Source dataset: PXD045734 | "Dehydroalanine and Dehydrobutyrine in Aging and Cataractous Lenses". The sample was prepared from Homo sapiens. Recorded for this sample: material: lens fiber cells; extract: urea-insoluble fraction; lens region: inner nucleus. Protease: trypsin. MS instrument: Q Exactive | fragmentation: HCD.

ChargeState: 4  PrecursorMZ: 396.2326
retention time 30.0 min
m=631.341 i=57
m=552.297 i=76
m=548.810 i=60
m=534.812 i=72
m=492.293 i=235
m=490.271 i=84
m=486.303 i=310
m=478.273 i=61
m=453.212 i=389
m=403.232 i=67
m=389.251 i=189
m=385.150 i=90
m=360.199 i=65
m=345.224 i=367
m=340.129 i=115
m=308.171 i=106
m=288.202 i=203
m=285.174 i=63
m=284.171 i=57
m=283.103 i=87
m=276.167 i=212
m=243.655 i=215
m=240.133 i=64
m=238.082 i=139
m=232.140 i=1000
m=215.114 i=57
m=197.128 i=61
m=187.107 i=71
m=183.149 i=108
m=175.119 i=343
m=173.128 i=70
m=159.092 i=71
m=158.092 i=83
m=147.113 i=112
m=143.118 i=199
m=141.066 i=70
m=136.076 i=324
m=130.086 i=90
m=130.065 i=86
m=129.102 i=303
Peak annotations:
  175.119 y1
  276.167 y2
  389.251 y3
  486.303 y4
  243.655 y4²⁺
  548.810 b10²⁺
  158.092 y1-NH3
  240.133 b2-NH3
Interpretation: KQVSGPERTIPITR 90%
Modified residues: none; Elemental formula: C68H120N22O21; Calculated mass: 1580.8998 Da; Share of listed intensity explained: 23%; Measured neutral mass: 1580.901 Da